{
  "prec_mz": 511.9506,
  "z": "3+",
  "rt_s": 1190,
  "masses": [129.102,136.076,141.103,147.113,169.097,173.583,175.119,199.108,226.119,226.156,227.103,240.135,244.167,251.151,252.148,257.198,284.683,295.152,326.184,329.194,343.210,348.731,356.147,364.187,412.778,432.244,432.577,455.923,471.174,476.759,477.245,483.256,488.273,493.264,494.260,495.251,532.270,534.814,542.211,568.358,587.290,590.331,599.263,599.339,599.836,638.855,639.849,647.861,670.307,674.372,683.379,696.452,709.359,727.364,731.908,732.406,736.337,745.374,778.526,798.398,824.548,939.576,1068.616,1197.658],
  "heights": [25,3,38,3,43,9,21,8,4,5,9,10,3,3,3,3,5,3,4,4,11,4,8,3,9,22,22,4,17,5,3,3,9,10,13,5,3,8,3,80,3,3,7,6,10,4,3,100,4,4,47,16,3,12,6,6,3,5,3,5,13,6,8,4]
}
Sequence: APAPEEDKKPKPAR
Est. probability: 99%
Other possibilities: -
Modified residues: none
Protein's organism: Mus musculus
Marked peaks: 141.10: a2, 169.10: b2, 175.12: y1, 199.11: PE-CO internal, 226.16: KP internal, 227.10: PE internal, 240.14: b3, 257.20: KK internal, 284.68: y5^2, 326.18: y3-NH3, 343.21: y3, 348.73: y6^2, 356.15: PEE internal, 412.78: y7^2, 432.24: y11^3, 432.58: y11^3 isotope, 455.92: y12^3, 471.17: PEED internal, 488.27: y13^3, 532.27: b10^2, 534.81: y9^2, 568.36: y5, 590.33: y10-H2O^2, 599.34: y10^2, 638.86: y11-H2O^2, 647.86: y11^2, 674.37: y12-H2O^2, 683.38: y12^2, 696.45: y6, 727.36: PEEDKK internal, 731.91: y13^2, 732.41: y13^2 isotope, 824.55: y7, 939.58: y8, 1068.62: y9, 1197.66: y10

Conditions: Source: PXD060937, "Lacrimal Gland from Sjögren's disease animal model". The sample is from Mus musculus. Sample conditions: material: lacrimal gland; strain: BALB/c; health: healthy control; time: 38 weeks of age; extract: urea lysate, S-Trap tryptic digest. Protease for the digest: trypsin. MS2 spectra: HCD, acquired on Orbitrap Fusion ETD.